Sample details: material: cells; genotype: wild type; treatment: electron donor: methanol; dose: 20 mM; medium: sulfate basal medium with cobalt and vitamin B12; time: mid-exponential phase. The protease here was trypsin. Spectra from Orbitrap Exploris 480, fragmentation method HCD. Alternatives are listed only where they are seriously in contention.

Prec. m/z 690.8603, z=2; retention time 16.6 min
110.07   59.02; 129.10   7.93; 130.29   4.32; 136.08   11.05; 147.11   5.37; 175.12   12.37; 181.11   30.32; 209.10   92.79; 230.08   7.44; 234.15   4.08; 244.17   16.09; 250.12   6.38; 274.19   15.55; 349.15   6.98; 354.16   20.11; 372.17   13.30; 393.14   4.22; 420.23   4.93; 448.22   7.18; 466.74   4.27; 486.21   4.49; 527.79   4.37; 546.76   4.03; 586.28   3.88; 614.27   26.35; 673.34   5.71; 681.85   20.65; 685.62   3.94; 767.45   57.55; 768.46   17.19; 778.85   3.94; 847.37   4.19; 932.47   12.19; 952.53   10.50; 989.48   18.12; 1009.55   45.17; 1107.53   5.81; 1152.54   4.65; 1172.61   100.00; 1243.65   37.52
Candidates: {"HAYGGQPGPLEVR": "99%"}
Elemental formula: C61H93N19O18
Calculated monoisotopic mass: 1379.6946 Da
Share of listed intensity explained: 79%
Cleavages seen: 8 of 12
Protein: ATP-binding protein (C3Y92_14225, A0A4P6HNG9)
Protein positions: 57-69
Stretches of unproven order: P7-E11
Peak assignments:
110.07   59.02 (H immonium); 129.10   7.93 (unknown); 130.29   4.32 (unknown); 136.08   11.05 (Y immonium); 147.11   5.37 (unknown); 175.12   12.37 (y1+); 181.11   30.32 (a2+); 209.10   92.79 (b2+); 230.08   7.44 (unknown); 234.15   4.08 (unknown); 244.17   16.09 (unknown); 250.12   6.38 (unknown); 274.19   15.55 (y2+); 349.15   6.98 (internal AYGG); 354.16   20.11 (b3-H2O+); 372.17   13.30 (b3+); 393.14   4.22 (unknown); 420.23   4.93 (unknown); 448.22   7.18 (unknown); 466.74   4.27 (unknown); 486.21   4.49 (b5+); 527.79   4.37 (unknown); 546.76   4.03 (unknown); 586.28   3.88 (a6+); 614.27   26.35 (b6+); 673.34   5.71 (unknown); 681.85   20.65 (prec-H2O++); 685.62   3.94 (unknown); 767.45   57.55 (y7+); 768.46   17.19 (unknown); 778.85   3.94 (unknown); 847.37   4.19 (unknown); 932.47   12.19 (unknown); 952.53   10.50 (y9+); 989.48   18.12 (unknown); 1009.55   45.17 (y10+); 1107.53   5.81 (b11+); 1152.54   4.65 (unknown); 1172.61   100.00 (y11+); 1243.65   37.52 (y12+)